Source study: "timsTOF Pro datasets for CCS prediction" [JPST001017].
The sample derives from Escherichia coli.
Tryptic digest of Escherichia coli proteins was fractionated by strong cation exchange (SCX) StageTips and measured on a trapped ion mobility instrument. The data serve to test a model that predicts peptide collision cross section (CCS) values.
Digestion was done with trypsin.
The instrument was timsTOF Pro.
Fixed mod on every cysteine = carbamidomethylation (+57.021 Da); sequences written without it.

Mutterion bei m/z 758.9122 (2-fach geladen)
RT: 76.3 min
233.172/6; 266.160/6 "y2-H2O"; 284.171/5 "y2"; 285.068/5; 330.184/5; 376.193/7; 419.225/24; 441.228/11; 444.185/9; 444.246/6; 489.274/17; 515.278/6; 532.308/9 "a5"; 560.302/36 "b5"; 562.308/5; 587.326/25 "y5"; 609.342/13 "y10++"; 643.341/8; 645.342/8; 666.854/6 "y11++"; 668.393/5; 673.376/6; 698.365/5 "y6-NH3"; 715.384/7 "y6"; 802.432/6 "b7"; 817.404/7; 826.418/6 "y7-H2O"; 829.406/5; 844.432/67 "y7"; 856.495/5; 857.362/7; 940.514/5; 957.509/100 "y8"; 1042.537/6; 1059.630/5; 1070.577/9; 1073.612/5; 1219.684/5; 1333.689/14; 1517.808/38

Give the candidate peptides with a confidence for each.
ALDFLLEQGFVHK
Confidence: almost certain